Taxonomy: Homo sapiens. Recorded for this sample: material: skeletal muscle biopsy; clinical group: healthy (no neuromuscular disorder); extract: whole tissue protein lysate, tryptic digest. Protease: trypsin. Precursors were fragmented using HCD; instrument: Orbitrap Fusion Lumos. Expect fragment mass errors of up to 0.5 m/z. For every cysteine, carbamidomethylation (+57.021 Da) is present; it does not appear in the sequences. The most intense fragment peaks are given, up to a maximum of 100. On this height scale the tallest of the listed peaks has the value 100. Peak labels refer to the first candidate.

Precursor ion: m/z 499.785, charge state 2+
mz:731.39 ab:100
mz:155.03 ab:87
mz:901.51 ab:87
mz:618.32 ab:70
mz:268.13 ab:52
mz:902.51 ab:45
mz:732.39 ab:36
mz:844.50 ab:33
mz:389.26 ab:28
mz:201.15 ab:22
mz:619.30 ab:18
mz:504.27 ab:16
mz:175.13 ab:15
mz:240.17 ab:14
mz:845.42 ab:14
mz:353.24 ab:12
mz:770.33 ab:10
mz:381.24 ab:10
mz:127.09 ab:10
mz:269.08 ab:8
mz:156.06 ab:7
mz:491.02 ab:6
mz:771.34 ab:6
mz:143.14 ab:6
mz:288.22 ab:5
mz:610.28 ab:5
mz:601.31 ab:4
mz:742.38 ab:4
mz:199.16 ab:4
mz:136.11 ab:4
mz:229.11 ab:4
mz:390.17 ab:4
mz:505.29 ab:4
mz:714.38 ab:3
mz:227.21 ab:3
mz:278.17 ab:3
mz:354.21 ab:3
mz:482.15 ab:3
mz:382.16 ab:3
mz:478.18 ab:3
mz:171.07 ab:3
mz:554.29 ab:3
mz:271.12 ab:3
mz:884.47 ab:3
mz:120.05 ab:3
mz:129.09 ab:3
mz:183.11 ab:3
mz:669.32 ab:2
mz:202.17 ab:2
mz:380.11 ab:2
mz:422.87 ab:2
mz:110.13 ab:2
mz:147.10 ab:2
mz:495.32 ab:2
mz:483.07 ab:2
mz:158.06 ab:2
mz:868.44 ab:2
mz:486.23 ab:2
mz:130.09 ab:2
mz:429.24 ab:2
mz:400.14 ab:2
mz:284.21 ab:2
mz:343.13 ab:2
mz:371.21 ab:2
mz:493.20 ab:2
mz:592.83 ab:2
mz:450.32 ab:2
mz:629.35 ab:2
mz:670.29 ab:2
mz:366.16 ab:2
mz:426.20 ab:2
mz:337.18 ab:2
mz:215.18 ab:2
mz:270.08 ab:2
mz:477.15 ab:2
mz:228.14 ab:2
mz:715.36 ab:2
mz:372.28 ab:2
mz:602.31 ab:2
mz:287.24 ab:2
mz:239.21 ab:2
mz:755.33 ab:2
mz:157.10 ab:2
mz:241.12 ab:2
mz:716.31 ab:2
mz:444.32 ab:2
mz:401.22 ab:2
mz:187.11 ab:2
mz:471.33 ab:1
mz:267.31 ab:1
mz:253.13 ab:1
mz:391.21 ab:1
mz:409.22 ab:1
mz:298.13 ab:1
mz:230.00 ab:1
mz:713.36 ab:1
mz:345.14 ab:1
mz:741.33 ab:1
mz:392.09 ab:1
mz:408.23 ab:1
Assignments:
ion	m/z
y1 +R	175.13
y2 +L	288.22
y3 +T	389.26
y4 +D	504.27
y5 +N	618.32
y6 +L	731.39
y7 +I	844.50
y7++	422.87
y8 +G	901.51
b2 +PG	155.03
b3 +I	268.13
b4 +L	381.24
b5 +N	495.32
b6 +D	610.28
y2-NH3	271.12
y5-NH3	601.31
y6-NH3	714.38
y8-NH3	884.47
b5-NH3	478.18
a2	127.09
a3	240.17
a4	353.24
b4 13C	382.16
y3 13C	390.17
y4 13C	505.29
y5-NH3 13C	602.31
y5 13C	619.30
y6-NH3 13C	715.36
y6 13C	732.39
y7 13C	845.42
y8 13C	902.51
Match: PGILNDTLR
Confidence: 99%
Mods: none; Formula: C43H75N13O14; Explained intensity: 78%; Cleavages seen: 8 of 8; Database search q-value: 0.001; Protein's organism: Homo sapiens; Precursor neutral mass: 997.555 Da; Specificity: one end was not made by the enzyme